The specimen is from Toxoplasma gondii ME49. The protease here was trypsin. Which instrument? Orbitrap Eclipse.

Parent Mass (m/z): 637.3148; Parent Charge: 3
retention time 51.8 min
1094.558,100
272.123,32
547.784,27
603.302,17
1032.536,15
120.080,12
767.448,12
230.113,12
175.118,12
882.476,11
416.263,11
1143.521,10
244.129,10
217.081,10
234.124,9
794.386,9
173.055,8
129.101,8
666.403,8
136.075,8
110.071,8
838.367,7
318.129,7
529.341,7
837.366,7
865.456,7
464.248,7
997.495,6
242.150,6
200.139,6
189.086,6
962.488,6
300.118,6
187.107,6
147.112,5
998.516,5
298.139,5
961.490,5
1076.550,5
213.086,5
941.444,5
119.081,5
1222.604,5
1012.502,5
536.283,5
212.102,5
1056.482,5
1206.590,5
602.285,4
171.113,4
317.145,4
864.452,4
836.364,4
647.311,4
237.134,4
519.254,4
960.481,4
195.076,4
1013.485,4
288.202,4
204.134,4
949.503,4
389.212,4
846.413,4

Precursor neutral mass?
1908.923 Da [(m/z − 1.00728) × 3].

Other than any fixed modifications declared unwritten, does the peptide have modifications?
No modification to report.

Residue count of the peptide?
17 residues in total.

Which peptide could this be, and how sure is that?
DGVVSETQPDDTHIQLR
Estimated confidence: 0.99

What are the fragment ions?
{"1094.558": "y(9)", "272.123": "b(3)", "547.784": "y(9)++", "603.302": "y(10)-NH3++", "767.448": "y(6)", "230.113": "TQ internal", "175.118": "y(1)", "882.476": "y(7)", "416.263": "y(3)", "244.129": "a(3)", "217.081": "SE internal", "173.055": "b(2)", "666.403": "y(5)", "110.071": "imm H", "318.129": "SET internal", "529.341": "y(4)", "865.456": "y(7)-NH3", "997.495": "y(8)", "242.150": "IQ internal", "189.086": "SE-CO internal", "300.118": "SET-H2O internal", "187.107": "VS internal", "1076.550": "y(9)-H2O", "213.086": "PD internal", "1222.604": "y(10)", "212.102": "TQ-H2O internal", "864.452": "y(7)-H2O", "288.202": "y(2)"}